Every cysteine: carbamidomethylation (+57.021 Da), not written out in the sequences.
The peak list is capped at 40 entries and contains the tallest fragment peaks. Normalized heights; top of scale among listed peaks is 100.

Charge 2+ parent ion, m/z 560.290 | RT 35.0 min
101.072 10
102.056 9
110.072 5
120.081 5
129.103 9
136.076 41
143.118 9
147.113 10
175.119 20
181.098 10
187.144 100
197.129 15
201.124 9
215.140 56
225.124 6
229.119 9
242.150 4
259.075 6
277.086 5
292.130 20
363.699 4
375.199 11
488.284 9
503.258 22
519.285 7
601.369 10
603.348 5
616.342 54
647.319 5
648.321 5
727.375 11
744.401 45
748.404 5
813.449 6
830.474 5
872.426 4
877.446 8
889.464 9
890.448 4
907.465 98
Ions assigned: a1 (102.056), y1-H2O (129.103), y1 (147.113), a2 (215.140), b2-H2O (225.124), y4 (488.284), y5 (601.369), y6 (748.404), y7-CH4SO (813.449), y7 (877.446)
Top candidate: EIEM(+15.99)LNNLK
Assignment confidence: 99%
Modified residues: oxidation on M4
Molecular formula: C47H82N12O17S
Calculated monoisotopic mass: 1118.5642 Da
Share of listed intensity explained: 19%
Precursor neutral mass: 1118.565 Da
Order not shown by the fragments: E1-I2, N6-L8

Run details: Species sampled: Mus musculus. Sample conditions: strain: T. gondii ME49 expressing GFP and luciferase; material: bone marrow-derived dendritic cells; treatment: Toxoplasma gondii infection; time: 2 h post-infection. Proteins were digested with trypsin. Instrument: Q Exactive HF (fragmentation by HCD).